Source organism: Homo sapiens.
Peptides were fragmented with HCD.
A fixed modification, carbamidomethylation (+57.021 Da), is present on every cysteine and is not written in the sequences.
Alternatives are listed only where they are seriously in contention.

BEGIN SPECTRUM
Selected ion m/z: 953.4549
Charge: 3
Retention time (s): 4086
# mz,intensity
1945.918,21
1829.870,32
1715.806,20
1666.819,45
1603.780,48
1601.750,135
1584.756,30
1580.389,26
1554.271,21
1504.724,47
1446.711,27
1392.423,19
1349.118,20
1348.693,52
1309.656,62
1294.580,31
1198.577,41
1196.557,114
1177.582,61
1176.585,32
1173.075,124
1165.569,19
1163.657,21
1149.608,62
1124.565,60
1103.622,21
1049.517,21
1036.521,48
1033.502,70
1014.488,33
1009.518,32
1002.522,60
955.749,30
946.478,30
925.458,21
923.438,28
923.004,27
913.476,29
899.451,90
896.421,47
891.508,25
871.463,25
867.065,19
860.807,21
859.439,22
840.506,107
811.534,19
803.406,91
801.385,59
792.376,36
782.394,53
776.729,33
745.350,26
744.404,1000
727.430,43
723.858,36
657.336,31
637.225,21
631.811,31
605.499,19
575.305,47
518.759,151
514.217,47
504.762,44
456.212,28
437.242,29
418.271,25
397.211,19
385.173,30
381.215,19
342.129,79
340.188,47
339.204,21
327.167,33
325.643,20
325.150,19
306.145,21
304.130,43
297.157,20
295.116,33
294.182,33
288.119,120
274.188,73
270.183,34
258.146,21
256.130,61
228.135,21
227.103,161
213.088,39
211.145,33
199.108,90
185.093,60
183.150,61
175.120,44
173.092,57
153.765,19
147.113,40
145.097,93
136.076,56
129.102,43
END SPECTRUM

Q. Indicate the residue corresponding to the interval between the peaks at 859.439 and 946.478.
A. The separation is 87.039, consistent with serine (S) at residue mass 87.032.

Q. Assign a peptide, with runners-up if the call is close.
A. TADPEPPLEELGYHIYSSDPPFEVR (confidence 99%)

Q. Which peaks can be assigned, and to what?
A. 175.120 y1 | 274.188 y2 | 744.404 y6 | 859.439 y7 | 946.478 y8 | 1033.502 y9 | 1196.557 y10 | 1309.656 y11 | 1446.711 y12 | 723.858 y12++ | 1124.565 y19++ | 1173.075 y20++ | 173.092 b2 | 288.119 b3 | 385.173 b4 | 514.217 b5 | 803.406 b8-H2O | 145.097 a2 | 340.188 int. PLE | 342.129 int. DPE | 437.242 int. EPPL | 136.076 imm. Y

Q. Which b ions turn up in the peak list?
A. b2, b3, b4 and b5.

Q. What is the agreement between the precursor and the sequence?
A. The deviation from the calculated m/z of 953.4555 is -0.6 ppm.

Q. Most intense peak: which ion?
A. m/z 744.404 is identified as y6, representing the last 6 residues (PPFEVR), charge 1+.

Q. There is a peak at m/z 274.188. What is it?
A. The ion observed at m/z 274.188 is y2. It represents the last 2 residues (VR), charge 1+.